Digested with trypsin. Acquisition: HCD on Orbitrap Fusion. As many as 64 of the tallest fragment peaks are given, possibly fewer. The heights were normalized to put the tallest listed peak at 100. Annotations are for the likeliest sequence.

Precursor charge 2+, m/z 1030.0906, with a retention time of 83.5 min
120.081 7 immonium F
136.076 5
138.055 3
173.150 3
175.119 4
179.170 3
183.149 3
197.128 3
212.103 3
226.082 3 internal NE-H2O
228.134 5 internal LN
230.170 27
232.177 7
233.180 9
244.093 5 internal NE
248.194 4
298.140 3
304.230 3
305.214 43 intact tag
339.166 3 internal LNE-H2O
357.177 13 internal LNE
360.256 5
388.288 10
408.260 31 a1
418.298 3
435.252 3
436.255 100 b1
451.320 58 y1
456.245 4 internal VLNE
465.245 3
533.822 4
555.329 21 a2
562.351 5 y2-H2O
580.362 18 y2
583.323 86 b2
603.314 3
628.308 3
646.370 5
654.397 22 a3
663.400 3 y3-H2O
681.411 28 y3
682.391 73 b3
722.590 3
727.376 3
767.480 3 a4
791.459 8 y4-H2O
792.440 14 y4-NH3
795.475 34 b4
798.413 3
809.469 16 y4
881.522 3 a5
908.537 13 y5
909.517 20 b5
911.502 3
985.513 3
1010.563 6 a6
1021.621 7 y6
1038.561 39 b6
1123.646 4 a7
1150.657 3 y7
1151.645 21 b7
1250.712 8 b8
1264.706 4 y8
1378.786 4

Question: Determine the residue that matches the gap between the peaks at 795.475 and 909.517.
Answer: A difference of 114.042 is observed; it matches asparagine (N), residue mass 114.043.

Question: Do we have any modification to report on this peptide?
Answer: Affirmative: a TMTpro tag on the N-terminus and a TMTpro tag on K12.

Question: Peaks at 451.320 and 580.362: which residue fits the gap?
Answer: The match is glutamate (E): gap 129.042, residue mass 129.043.

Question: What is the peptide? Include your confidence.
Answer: (tmtpro)-MFVLNELVQTEK(tmtpro), 99%

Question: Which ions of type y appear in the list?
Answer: y1, y2, y3, y4, y5, y6, y7 and y8.